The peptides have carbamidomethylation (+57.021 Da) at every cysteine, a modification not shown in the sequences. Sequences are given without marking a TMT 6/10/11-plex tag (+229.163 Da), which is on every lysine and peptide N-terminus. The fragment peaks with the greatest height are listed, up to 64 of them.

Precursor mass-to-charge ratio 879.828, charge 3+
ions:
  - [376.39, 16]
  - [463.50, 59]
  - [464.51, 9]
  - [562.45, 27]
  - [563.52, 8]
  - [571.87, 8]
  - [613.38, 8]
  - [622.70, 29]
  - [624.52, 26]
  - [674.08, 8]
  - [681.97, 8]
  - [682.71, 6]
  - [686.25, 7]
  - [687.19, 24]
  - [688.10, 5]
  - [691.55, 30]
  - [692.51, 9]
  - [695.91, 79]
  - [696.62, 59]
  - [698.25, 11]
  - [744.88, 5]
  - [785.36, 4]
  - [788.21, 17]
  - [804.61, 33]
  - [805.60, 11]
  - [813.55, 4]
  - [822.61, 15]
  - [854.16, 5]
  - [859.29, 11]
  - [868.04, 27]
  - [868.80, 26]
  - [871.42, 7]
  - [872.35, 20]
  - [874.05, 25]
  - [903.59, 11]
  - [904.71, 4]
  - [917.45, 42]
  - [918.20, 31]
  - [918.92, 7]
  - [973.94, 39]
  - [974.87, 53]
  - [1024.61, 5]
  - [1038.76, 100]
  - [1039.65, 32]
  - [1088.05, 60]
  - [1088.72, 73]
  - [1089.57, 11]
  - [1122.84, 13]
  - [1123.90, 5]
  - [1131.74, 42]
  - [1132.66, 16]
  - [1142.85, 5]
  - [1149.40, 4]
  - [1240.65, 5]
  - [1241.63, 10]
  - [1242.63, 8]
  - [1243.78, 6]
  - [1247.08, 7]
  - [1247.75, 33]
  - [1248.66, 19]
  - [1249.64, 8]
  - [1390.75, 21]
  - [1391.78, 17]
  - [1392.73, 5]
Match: IKPESETFPSCVLEVSK [almost certain, 99%]
Chemical formula: C110[13C]12H200N23[15N]3O35S; Monoisotopic mass: 2636.4704 Da; Explained intensity: 64%; Bonds covered: 10 of 16; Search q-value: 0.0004; Protein match: EF-hand domain (C-terminal) containing 1 (EFHC1, A0A671WIB1); Neutral mass: 2636.462 Da
Peak identities:
  376.39 y1
  463.50 y2
  464.51 y2 isotope
  562.45 y3
  563.52 y3 isotope
  571.87 b6++
  622.70 b7++
  624.52 y9++
  682.71 b2-H2O
  687.19 b8-H2O++
  691.55 y4
  692.51 y4 isotope
  695.91 b8++
  698.25 y10++
  788.21 b10++
  804.61 y5
  805.60 y5 isotope
  868.04 b11++
  874.05 parent-H2O+++
  903.59 y6
  904.71 y6 isotope
  917.45 b12++
  973.94 b13++
  1038.76 b14++
  1088.05 b15++
  1122.84 b16-H2O++
  1131.74 b16++
  1142.85 b6
  1247.75 y9
  1248.66 y9 isotope
  1390.75 b8
  1391.78 b8 isotope

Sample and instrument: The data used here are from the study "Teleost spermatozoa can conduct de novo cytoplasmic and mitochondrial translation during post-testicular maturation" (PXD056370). Sampled organism(s): Sparus aurata. Digestion: trypsin. Fragment ions were generated by CID. MS2 resolution: low (0.5 m/z tolerance).